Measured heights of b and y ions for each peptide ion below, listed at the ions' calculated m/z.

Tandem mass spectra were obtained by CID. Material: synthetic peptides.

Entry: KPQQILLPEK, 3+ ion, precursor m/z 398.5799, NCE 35
147.113(3)[y1]  177.610(1)[b3++]  187.108(7)[y3++]  226.155(9)[b2]  241.640(4)[b4++]
243.650(9)[y4++]  276.155(2)[y2]  298.182(31)[b5++]  300.192(9)[y5++]  354.724(73)[b6++]
356.734(5)[y6++]  373.208(92)[y3]  411.266(65)[b7++]  420.763(4)[y7++]  459.792(1)[b8++]
482.272(26)[b4]  484.792(23)[y8++]  486.292(100)[y4]  524.313(5)[b9++]  533.319(3)[y9++]
595.356(34)[b5]  599.376(53)[y5]  708.440(18)[b6]  712.460(3)[y6]  821.524(3)[b7]
918.577(1)[b8]

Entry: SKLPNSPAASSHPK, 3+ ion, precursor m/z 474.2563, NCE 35
147.113(1)[y1]  216.134(25)[b2]  234.632(1)[y4++]  244.166(13)[y2]  278.148(3)[y5++]
313.666(13)[y6++]  314.177(13)[b6++]  329.218(18)[b3]  362.703(7)[b7++]  381.224(4)[y3]
397.711(74)[y8++]  398.222(74)[b8++]  426.271(2)[b4]  433.740(10)[b9++]  441.227(10)[y9++]
468.257(40)[y4]  477.256(1)[b10++]  498.249(1)[y10++]  540.314(5)[b5]  546.775(85)[y11++]
555.289(33)[y5]  589.302(18)[b12++]  603.317(100)[y12++]  626.326(32)[y6]  627.346(35)[b6]
637.828(2)[b13++]  667.365(1)[y13++]  697.363(14)[y7]  724.399(1)[b7]  794.416(9)[y8]
795.436(9)[b8]  866.473(2)[b9]  881.448(1)[y9]  953.505(1)[b10]  995.490(1)[y10]
1040.537(1)[b11]

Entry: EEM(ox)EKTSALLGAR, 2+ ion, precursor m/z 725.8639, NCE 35
246.156(2)[y2]  259.092(6)[b2]  300.695(1)[y6++]  303.178(21)[y3]  344.211(1)[y7++]
406.128(5)[b3]  416.262(16)[y4]  426.176(1)[b7++]  458.782(4)[y9++]  461.695(1)[b8++]
518.237(3)[b9++]  523.304(3)[y10++]  529.346(16)[y5]  535.170(5)[b4]  596.821(62)[y11++]
600.383(17)[y6]  603.290(1)[b11++]  638.808(4)[b12++]  661.343(42)[y12++]  663.265(7)[b5]
687.415(59)[y7]  764.313(8)[b6]  788.462(100)[y8]  851.345(2)[b7]  916.557(38)[y9]
922.382(3)[b8]  1035.466(4)[b9]  1045.600(18)[y10]  1148.550(7)[b10]  1192.635(3)[y11]
1205.572(2)[b11]  1276.609(3)[b12]  1321.678(1)[y12]

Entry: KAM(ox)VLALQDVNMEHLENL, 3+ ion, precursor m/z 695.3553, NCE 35
200.139(1)[b2]  246.145(7)[y2]  280.167(1)[b5++]  313.169(1)[y5++]  347.175(1)[b3]
372.228(1)[b7++]  375.187(1)[y3]  377.690(1)[y6++]  436.257(3)[b8++]  443.210(1)[y7++]
446.243(2)[b4]  488.271(2)[y4]  493.771(4)[b9++]  500.232(2)[y8++]  543.305(9)[b10++]
559.327(3)[b5]  600.326(6)[b11++]  607.280(6)[y10++]  625.330(8)[y5]  630.364(17)[b6]
665.846(9)[b12++]  671.309(4)[y11++]  727.851(3)[y12++]  730.368(3)[b13++]  743.448(5)[b7]
754.373(5)[y6]  763.369(1)[y13++]  798.897(7)[b14++]  819.911(2)[y14++]  855.439(13)[b15++]
869.446(6)[y15++]  871.507(4)[b8]  885.413(17)[y7]  919.961(100)[b16++]  942.963(2)[y16++]
976.982(95)[b17++]  978.482(85)[y17++]  986.534(6)[b9]  999.456(4)[y8]  1085.602(1)[b10]
1098.525(1)[y9]  1199.645(1)[b11]  1213.552(2)[y10]  1330.686(1)[b12]

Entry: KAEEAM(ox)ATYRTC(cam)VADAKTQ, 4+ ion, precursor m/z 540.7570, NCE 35
165.095(1)[b3++]  200.139(1)[b2]  224.132(1)[y4++]  248.124(2)[y2]  265.134(1)[b5++]
281.645(7)[y5++]  317.164(14)[y6++]  329.182(4)[b3]  338.652(11)[b6++]  366.698(3)[y7++]
374.171(5)[b7++]  376.219(7)[y3]  383.861(2)[y10+++]  423.536(3)[b11+++]  424.695(19)[b8++]
438.215(1)[y11+++]  447.256(32)[y4]  471.898(9)[y12+++]  476.880(10)[b12+++]  495.577(7)[y13+++]
497.237(5)[y9++]  506.226(6)[b9++]  509.903(14)[b13+++]  529.262(37)[b5]  544.589(2)[y14+++]
562.283(98)[y5]  568.268(5)[y15+++]  571.924(9)[b15+++]  575.288(6)[y10++]  584.277(5)[b10++]
595.603(6)[b16+++]  611.282(3)[y16+++]  633.320(59)[y6]  638.301(5)[b17+++]  654.296(12)[y17+++]
656.819(38)[y11++]  671.984(34)[b18+++]  676.297(8)[b6]  707.343(19)[y12++]  714.816(73)[b12++]
732.389(5)[y7]  742.862(17)[y13++]  747.334(21)[b7]  764.350(100)[b13++]  799.869(11)[b14++]
816.379(1)[y14++]  848.382(3)[b8]  857.382(2)[b15++]  892.419(1)[y8]  916.419(1)[y16++]
956.948(1)[b17++]  993.467(1)[y9]  1007.472(1)[b18++]  1011.445(1)[b9]  1016.459(1)[y18++]
1149.568(1)[y10]  1167.546(1)[b10]

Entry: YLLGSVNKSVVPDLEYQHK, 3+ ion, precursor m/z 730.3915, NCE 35
277.155(9)[b2]  284.172(4)[y2]  288.150(3)[y4++]  352.672(2)[y5++]  390.239(8)[b3]
409.214(10)[y6++]  412.230(4)[y3]  438.253(2)[b8++]  447.260(4)[b4]  466.727(6)[y7++]
481.769(5)[b9++]  515.254(100)[y8++]  531.303(12)[b10++]  534.292(5)[b5]  564.788(20)[y9++]
575.294(14)[y4]  580.837(13)[b11++]  614.322(6)[y10++]  629.364(12)[b12++]  633.361(10)[b6]
657.838(28)[y11++]  686.877(32)[b13++]  704.336(32)[y5]  721.886(71)[y12++]  743.419(4)[b14++]
747.404(8)[b7]  778.907(14)[y13++]  807.940(7)[b15++]  817.420(19)[y6]  871.957(12)[y15++]
875.499(14)[b8]  889.472(11)[b16++]  900.468(55)[y16++]  932.447(14)[y7]  953.501(6)[b17++]
957.010(69)[y17++]  962.531(11)[b9]  1013.552(10)[y18++]  1022.031(15)[b18++]  1029.500(86)[y8]
1061.599(29)[b10]  1128.568(7)[y9]  1160.667(43)[b11]  1227.637(3)[y10]  1314.669(3)[y11]
1372.747(1)[b13]

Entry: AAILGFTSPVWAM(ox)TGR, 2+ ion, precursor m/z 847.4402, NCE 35
256.166(2)[b3]  333.188(3)[y3]  369.250(5)[b4]  426.271(5)[b5]  467.234(1)[y8++]
480.223(6)[y4]  510.750(1)[y9++]  551.261(18)[y5]  561.274(7)[y10++]  573.340(15)[b6]
634.808(1)[y11++]  663.319(3)[y12++]  674.387(18)[b7]  719.861(27)[y13++]  737.340(21)[y6]
761.419(24)[b8]  776.403(8)[y14++]  811.922(1)[y15++]  836.408(3)[y7]  858.472(1)[b9]
933.461(100)[y8]  957.540(11)[b10]  1020.493(69)[y9]  1121.541(56)[y10]  1143.620(8)[b11]
1214.657(5)[b12]  1268.609(20)[y11]  1325.631(36)[y12]  1361.692(4)[b13]  1438.715(3)[y13]
1462.740(2)[b14]  1519.761(1)[b15]  1551.799(1)[y14]

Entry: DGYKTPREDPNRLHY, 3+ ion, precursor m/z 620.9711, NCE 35
182.081(1)[y1]  232.611(1)[b4++]  283.134(1)[b5++]  319.140(2)[y2]  336.119(2)[b3]
400.214(14)[y6++]  409.711(2)[b7++]  432.224(2)[y3]  457.728(2)[y7++]  464.214(2)[b4]
474.233(26)[b8++]  531.746(90)[b9++]  565.262(6)[b5]  580.273(2)[b10++]  588.325(3)[y4]
600.299(13)[y9++]  637.294(2)[b11++]  648.826(19)[y10++]  662.314(1)[b6]  699.350(46)[y11++]
702.368(2)[y5]  715.345(3)[b12++]  763.397(41)[y12++]  771.887(2)[b13++]  799.421(100)[y6]
818.416(1)[b7]  840.416(10)[b14++]  844.929(4)[y13++]  873.440(1)[y14++]  914.448(2)[y7]
947.458(5)[b8]  1043.490(1)[y8]  1062.485(6)[b9]  1159.538(1)[b10]  1199.592(1)[y9]
1296.644(1)[y10]

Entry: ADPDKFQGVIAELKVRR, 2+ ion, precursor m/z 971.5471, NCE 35
331.220(1)[y2]  399.151(1)[b4]  430.201(1)[b8++]  430.288(1)[y3]  527.246(1)[b5]
536.277(1)[b10++]  542.353(1)[y9++]  558.383(1)[y4]  570.864(1)[y10++]  634.893(2)[y11++]
636.317(1)[b12++]  671.468(7)[y5]  674.314(1)[b6]  708.428(6)[y12++]  756.906(1)[b14++]
772.475(100)[y13++]  800.510(6)[y6]  802.373(1)[b7]  806.441(1)[b15++]  829.989(2)[y14++]
859.394(1)[b8]  884.491(1)[b16++]  958.463(1)[b9]  984.631(2)[y8]  1071.547(1)[b10]
1083.700(1)[y9]  1140.721(2)[y10]  1142.584(1)[b11]  1268.780(1)[y11]  1271.627(3)[b12]
1384.711(1)[b13]  1415.848(1)[y12]  1611.874(1)[b15]  1767.975(3)[b16]

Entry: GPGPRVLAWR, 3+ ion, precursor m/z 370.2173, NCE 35
155.081(10)[b2]  175.119(1)[y1]  181.103(1)[y2++]  212.103(3)[b3]  216.621(2)[y3++]
233.132(1)[b5++]  273.163(3)[y4++]  282.666(9)[b6++]  309.156(1)[b4]  322.698(1)[y5++]
339.208(25)[b7++]  361.198(12)[y2]  374.727(1)[b8++]  400.748(1)[y6++]  432.235(23)[y3]
449.275(17)[y7++]  465.257(1)[b5]  467.767(1)[b9++]  477.785(100)[y8++]  526.312(2)[y9++]
545.319(3)[y4]  564.325(2)[b6]  644.388(1)[y5]  677.409(1)[b7]  748.446(1)[b8]

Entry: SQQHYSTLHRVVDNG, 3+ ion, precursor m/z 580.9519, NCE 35
190.082(3)[y2]  216.098(13)[b2]  241.111(2)[b4++]  305.109(2)[y3]  330.177(5)[y6++]
344.156(7)[b3]  366.159(3)[b6++]  398.707(10)[y7++]  404.178(5)[y4]  455.249(9)[y8++]
473.225(8)[b8++]  481.215(17)[b4]  503.246(21)[y5]  505.773(27)[y9++]  541.754(27)[b9++]
549.289(100)[y10++]  619.805(20)[b10++]  630.820(17)[y11++]  644.279(9)[b5]  659.347(17)[y6]
669.339(31)[b11++]  699.350(37)[y12++]  718.873(49)[b12++]  731.311(7)[b6]  763.379(44)[y13++]
776.387(56)[b13++]  796.406(15)[y7]  827.408(6)[y14++]  832.358(6)[b7]  833.408(11)[b14++]
909.490(2)[y8]  945.442(7)[b8]  1010.538(1)[y9]  1082.501(1)[b9]  1097.570(1)[y10]
1260.633(1)[y11]

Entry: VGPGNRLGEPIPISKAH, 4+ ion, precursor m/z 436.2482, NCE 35
156.077(2)[y1]  157.097(4)[b2]  178.108(1)[y3++]  185.780(1)[y5+++]  218.131(1)[y6+++]
221.624(1)[y4++]  227.114(1)[y2]  254.150(1)[b3]  255.825(1)[y7+++]  278.166(1)[y5++]
288.176(1)[y8+++]  291.161(1)[b6++]  311.171(1)[b4]  326.692(52)[y6++]  331.191(1)[y9+++]
347.703(1)[b7++]  350.198(1)[y10+++]  355.209(12)[y3]  376.214(1)[b8++]  383.235(1)[y7++]
387.892(1)[y11+++]  425.214(3)[b5]  439.926(1)[y12+++]  440.735(3)[b9++]  442.241(7)[y4]
477.940(2)[y13+++]  496.282(12)[y9++]  505.960(1)[b15+++]  524.793(3)[y10++]  529.639(100)[b16+++]
545.804(39)[b11++]  555.325(6)[y5]  581.315(3)[b6]  581.335(3)[y11++]  594.330(3)[b12++]
650.872(1)[b13++]  652.378(28)[y6]  659.385(1)[y12++]  694.388(1)[b14++]  694.399(1)[b7]
716.407(1)[y13++]  744.918(1)[y14++]  751.421(1)[b8]  765.462(1)[y7]  793.444(1)[y15++]
862.515(1)[y8]  880.464(1)[b9]  977.516(1)[b10]  991.557(2)[y9]  1090.600(1)[b11]